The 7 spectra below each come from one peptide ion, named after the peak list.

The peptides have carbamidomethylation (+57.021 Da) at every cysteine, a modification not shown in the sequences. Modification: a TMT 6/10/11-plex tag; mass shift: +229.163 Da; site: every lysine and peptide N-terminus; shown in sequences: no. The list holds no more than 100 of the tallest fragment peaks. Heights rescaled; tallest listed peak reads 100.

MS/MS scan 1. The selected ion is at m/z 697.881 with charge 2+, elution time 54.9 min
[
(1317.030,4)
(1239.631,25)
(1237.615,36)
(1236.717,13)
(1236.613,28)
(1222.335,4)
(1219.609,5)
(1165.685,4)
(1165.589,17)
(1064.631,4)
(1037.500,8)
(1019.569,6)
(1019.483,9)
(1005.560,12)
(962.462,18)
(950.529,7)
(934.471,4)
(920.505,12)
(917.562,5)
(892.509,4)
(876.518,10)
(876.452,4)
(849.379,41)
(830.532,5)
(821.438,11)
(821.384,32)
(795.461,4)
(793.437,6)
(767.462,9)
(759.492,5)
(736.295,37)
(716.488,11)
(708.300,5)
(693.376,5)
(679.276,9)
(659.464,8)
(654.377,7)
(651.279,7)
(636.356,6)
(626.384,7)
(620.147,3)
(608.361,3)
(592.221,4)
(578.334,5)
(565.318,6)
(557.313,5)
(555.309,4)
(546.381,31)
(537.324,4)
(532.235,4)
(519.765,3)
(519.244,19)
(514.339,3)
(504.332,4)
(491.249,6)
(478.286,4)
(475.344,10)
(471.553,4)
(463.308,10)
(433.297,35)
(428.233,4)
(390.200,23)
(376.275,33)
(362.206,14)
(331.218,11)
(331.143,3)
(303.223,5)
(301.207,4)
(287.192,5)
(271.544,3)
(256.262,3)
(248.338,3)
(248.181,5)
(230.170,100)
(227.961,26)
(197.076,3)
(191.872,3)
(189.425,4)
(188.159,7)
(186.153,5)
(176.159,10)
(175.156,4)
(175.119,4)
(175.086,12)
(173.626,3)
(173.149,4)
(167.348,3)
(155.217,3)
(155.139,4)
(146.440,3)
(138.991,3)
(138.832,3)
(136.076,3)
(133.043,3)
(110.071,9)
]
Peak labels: 376.275 is y(1), 433.297 is y(2), 546.381 is y(3), 659.464 is y(4), 716.488 is y(5), 876.518 is y(6), 1005.560 is y(7), 390.200 is b(1), 519.244 is b(2), 679.276 is b(3), 736.295 is b(4), 849.379 is b(5), 962.462 is b(6), 1019.483 is b(7), 362.206 is a(1), 491.249 is a(2), 651.279 is a(3), 708.300 is a(4), 821.384 is a(5), 934.471 is a(6), 331.143 is internal-CGI, 133.043 is imm. C(cam), 230.170 is intact tag
Match: CECGILGK
Chance of being right: 0.99
Modifications: only the fixed ones
Measured neutral mass: 1393.747 Da

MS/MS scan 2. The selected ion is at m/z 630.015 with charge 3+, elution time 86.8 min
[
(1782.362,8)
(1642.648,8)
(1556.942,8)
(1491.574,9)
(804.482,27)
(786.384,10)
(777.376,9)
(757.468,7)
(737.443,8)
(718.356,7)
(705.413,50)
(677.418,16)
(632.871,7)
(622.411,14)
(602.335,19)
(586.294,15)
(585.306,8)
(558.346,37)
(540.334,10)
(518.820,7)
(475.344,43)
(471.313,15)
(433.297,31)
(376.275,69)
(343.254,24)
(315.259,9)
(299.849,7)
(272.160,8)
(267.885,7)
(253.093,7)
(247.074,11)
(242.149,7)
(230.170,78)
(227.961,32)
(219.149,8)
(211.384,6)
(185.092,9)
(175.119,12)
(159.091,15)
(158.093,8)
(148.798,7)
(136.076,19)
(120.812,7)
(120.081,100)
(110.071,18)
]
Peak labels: 376.275 is y(1), 475.344 is y(2), 622.411 is y(3), 737.443 is y(4), 343.254 is b(1), 471.313 is b(2), 558.346 is b(3), 705.413 is b(4), 804.482 is b(5), 540.334 is b(3)-H2O, 315.259 is a(1), 677.418 is a(4), 247.074 is internal-MD, 120.081 is imm. F, 230.170 is intact tag
Match: IQSFVMDTDFVK
Chance of being right: 0.99
Modifications: only the fixed ones
Measured neutral mass: 1887.023 Da

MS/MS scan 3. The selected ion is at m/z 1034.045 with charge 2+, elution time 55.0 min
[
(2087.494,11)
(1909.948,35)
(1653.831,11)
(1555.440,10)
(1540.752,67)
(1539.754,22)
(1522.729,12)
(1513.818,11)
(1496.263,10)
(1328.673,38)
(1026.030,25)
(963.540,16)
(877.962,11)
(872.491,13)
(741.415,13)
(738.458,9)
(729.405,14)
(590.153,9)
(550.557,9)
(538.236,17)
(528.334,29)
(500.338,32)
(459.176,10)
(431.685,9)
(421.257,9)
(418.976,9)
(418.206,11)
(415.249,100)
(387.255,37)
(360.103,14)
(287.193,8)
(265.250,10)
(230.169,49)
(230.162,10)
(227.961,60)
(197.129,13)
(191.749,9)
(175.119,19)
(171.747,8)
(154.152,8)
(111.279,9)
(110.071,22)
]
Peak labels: 175.119 is y(1), 418.206 is y(3), 963.540 is y(8), 1539.754 is y(13), 287.193 is b(1), 415.249 is b(2), 528.334 is b(3), 538.236 is y(4)-NH3, 1522.729 is y(13)-NH3, 387.255 is a(2), 500.338 is a(3), 110.071 is imm. H, 230.169 is intact tag
Match: GQLPDYNSPVVLHNER
Chance of being right: 0.90
Modifications: only the fixed ones
Measured neutral mass: 2066.075 Da

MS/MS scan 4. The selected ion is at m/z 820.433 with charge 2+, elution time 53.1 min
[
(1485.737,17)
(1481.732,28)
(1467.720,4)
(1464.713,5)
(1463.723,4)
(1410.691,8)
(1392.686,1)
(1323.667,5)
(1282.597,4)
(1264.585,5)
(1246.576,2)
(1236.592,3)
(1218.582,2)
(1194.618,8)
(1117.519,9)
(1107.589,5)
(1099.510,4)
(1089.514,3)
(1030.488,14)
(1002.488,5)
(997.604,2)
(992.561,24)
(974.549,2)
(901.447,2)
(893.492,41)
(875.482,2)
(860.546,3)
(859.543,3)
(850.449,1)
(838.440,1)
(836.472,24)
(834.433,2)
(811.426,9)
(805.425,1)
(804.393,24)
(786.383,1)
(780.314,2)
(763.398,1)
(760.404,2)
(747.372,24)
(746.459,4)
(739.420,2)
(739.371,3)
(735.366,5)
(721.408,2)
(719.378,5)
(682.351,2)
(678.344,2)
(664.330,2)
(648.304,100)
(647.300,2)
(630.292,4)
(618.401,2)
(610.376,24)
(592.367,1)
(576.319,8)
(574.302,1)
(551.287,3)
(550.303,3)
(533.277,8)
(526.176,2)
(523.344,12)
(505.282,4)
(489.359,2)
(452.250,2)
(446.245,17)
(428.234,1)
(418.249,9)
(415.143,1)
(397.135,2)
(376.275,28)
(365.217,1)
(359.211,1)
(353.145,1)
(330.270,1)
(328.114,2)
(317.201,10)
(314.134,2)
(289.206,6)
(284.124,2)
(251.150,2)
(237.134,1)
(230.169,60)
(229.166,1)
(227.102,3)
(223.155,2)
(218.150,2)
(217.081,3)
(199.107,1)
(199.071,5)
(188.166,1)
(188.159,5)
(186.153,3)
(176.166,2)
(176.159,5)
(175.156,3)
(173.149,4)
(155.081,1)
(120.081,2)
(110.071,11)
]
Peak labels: 376.275 is y(1), 523.344 is y(2), 610.376 is y(3), 739.420 is y(4), 836.472 is y(5), 893.492 is y(6), 992.561 is y(7), 1107.589 is y(8), 1194.618 is y(9), 1323.667 is y(10), 317.201 is b(1), 446.245 is b(2), 533.277 is b(3), 648.304 is b(4), 747.372 is b(5), 804.393 is b(6), 901.447 is b(7), 1030.488 is b(8), 1117.519 is b(9), 1264.585 is b(10), 592.367 is y(3)-H2O, 721.408 is y(4)-H2O, 875.482 is y(6)-H2O, 974.549 is y(7)-H2O, 428.234 is b(2)-H2O, 630.292 is b(4)-H2O, 786.383 is b(6)-H2O, 1099.510 is b(9)-H2O, 1246.576 is b(10)-H2O, 289.206 is a(1), 418.249 is a(2), 505.282 is a(3), 719.378 is a(5), 1002.488 is a(8), 1236.592 is a(10), 811.426 is precursor-H2O++, 155.081 is internal-GP, 199.071 is internal-ES-H2O, 199.107 is internal-PE-CO, 217.081 is internal-ES, 227.102 is internal-PE, 284.124 is internal-GPE, 314.134 is internal-PES, 120.081 is imm. F, 230.169 is intact tag
Match: SESDVGPESFK
Chance of being right: 0.99
Modifications: only the fixed ones
Measured neutral mass: 1638.851 Da

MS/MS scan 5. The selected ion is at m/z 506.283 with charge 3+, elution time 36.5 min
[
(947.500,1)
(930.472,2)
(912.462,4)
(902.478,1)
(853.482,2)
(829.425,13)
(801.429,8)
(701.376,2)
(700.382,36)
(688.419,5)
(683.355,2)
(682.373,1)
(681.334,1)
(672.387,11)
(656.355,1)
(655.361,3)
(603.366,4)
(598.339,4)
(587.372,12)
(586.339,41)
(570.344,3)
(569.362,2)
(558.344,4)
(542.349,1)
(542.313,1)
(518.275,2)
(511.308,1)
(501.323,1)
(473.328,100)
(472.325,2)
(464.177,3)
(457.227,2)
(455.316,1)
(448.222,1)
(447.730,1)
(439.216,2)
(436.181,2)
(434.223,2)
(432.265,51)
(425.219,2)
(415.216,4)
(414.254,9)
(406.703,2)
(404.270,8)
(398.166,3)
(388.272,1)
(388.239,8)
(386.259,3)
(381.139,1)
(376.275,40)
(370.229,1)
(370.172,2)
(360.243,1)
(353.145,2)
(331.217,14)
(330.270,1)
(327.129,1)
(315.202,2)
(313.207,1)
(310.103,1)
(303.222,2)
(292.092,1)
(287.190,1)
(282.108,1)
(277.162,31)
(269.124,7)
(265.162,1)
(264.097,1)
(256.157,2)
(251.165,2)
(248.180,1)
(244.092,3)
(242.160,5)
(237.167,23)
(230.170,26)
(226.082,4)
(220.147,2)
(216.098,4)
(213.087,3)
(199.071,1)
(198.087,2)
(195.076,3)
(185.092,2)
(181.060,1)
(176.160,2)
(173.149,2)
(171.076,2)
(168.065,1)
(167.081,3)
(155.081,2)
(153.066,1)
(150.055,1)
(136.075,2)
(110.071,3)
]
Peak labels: 376.275 is y(1), 473.328 is y(2), 237.167 is y(2)++, 587.372 is y(3), 688.419 is y(4), 331.217 is b(1), 432.265 is b(2), 586.339 is b(4), 700.382 is b(5), 829.425 is b(6), 930.472 is b(7), 455.316 is y(2)-H2O, 569.362 is y(3)-H2O, 570.344 is y(3)-NH3, 414.254 is b(2)-H2O, 511.308 is b(3)-H2O, 682.373 is b(5)-H2O, 683.355 is b(5)-NH3, 912.462 is b(7)-H2O, 303.222 is a(1), 404.270 is a(2), 501.323 is a(3), 558.344 is a(4), 672.387 is a(5), 801.429 is a(6), 902.478 is a(7), 155.081 is internal-PG, 198.087 is internal-TN-H2O, 216.098 is internal-TN, 226.082 is internal-NE-H2O, 244.092 is internal-NE, 269.124 is internal-PGN, 370.172 is internal-TPGN, 398.166 is internal-PGNE, 230.170 is intact tag
Match: TTPGNETNPK
Chance of being right: 0.99
Modifications: only the fixed ones
Measured neutral mass: 1515.827 Da

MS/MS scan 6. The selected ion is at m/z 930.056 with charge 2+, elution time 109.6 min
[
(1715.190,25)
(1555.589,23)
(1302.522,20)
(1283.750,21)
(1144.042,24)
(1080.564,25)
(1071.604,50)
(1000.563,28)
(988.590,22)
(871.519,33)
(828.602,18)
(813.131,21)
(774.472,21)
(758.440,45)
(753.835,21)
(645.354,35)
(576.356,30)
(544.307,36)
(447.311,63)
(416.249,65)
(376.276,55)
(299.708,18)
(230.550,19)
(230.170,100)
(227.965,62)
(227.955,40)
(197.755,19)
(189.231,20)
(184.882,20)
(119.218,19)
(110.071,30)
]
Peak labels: 376.276 is y(1), 447.311 is y(2), 576.356 is y(3), 988.590 is y(7), 416.249 is b(1), 544.307 is b(2), 645.354 is b(3), 758.440 is b(4), 871.519 is b(5), 1000.563 is b(6), 1071.604 is b(7), 1283.750 is b(9), 230.170 is intact tag
Match: WQTLIEAIVEAK
Chance of being right: 0.99
Modifications: only the fixed ones
Measured neutral mass: 1858.097 Da

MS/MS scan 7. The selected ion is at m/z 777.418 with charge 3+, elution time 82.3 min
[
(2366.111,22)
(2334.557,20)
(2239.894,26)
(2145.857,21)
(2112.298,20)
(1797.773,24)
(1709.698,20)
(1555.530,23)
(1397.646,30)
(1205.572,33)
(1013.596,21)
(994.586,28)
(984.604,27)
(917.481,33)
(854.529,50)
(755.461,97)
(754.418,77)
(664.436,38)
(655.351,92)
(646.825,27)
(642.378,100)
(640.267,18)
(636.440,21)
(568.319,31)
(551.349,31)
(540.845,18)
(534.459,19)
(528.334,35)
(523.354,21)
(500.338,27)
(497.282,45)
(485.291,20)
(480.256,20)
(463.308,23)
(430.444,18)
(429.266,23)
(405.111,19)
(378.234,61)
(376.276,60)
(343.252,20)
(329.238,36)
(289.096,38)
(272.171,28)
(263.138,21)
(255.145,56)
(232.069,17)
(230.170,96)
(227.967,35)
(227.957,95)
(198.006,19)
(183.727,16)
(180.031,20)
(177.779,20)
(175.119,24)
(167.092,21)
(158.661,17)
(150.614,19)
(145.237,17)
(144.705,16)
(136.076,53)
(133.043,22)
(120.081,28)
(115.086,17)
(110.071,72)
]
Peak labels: 175.119 is y(1), 272.171 is y(2), 497.282 is y(4), 568.319 is y(5), 655.351 is y(6), 754.418 is y(7), 917.481 is y(8), 1205.572 is y(10), 429.266 is b(2), 528.334 is b(3), 642.378 is b(4), 755.461 is b(5), 854.529 is b(6), 255.145 is y(2)-NH3, 480.256 is y(4)-NH3, 994.586 is b(8)-H2O, 500.338 is a(3), 133.043 is imm. C(cam), 136.076 is imm. Y, 230.170 is intact tag
Match: AQVNLVGTICQYVSAPQPR
Chance of being right: 0.99
Modifications: only the fixed ones
Measured neutral mass: 2329.232 Da

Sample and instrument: Sample species: Drosophila melanogaster. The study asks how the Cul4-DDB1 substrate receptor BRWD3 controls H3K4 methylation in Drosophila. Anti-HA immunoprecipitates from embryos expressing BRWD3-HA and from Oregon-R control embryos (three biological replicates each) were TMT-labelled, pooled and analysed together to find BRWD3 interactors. Sample details: material: embryos; time: 18-24 h after egg laying; extract: anti-HA immunoprecipitation; mixed conditions: BRWD3-HA IP and Oregon-R control IP, 3 replicates each. Cleavage enzyme: trypsin. Instrument: Orbitrap Fusion; fragmentation: HCD.